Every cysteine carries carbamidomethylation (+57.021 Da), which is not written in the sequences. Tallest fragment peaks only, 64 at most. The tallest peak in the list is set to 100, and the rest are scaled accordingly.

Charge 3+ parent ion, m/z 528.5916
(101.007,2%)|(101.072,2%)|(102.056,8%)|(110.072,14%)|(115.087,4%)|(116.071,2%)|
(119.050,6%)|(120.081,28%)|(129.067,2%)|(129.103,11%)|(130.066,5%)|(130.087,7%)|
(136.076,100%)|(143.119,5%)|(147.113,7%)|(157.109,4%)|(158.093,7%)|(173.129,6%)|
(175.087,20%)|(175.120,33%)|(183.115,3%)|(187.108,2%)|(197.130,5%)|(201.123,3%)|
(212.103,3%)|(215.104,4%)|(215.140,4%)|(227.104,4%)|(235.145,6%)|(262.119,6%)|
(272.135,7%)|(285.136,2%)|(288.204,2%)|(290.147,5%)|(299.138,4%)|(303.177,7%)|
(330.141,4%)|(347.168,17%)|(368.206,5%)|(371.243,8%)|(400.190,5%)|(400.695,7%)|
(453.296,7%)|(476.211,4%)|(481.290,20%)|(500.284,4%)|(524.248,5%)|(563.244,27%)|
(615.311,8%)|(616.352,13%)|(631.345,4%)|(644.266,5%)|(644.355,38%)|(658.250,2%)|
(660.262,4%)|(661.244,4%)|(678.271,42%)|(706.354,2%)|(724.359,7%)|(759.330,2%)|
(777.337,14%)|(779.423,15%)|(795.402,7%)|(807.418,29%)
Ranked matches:
#1 RGPGLYYVDSEGN[+0.9840]R (prob. 99%)
Elemental formula: C68H102N20O24 | Precursor error: +9.7 ppm | Explained intensity: 62% | Cleavages seen: 10 of 13 | Protein: Proteasome subunit beta type-5 (PSMB5, P28074) | Stretches of unproven order: R1-G4
Fragment assignments: imm E 102.056, imm Y 136.076, y1-H2O+ 157.109, y1-NH3+ 158.093, y1+ 175.120, internal-VD-CO 187.108, internal-GPG 212.103, internal-VD 215.104, y2-H2O+ 272.135, y2+ 290.147, y3-NH3+ 330.141, y3+ 347.168, b4+ 368.206, a5+ 453.296, y4+ 476.211, b5+ 481.290, y5+ 563.244, b6+ 644.355, y6-H2O+ 660.262, y6-NH3+ 661.244, y6+ 678.271, y7-H2O+ 759.330, y7+ 777.337, a7+ 779.423, b7+ 807.418

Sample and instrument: Organism: Homo sapiens. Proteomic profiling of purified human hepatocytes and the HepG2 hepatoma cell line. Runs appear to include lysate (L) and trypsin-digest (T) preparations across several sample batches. Experimental condition: method: Q Exactive, LC-MS/MS. Protease used: trypsin. Spectra were acquired by HCD fragmentation.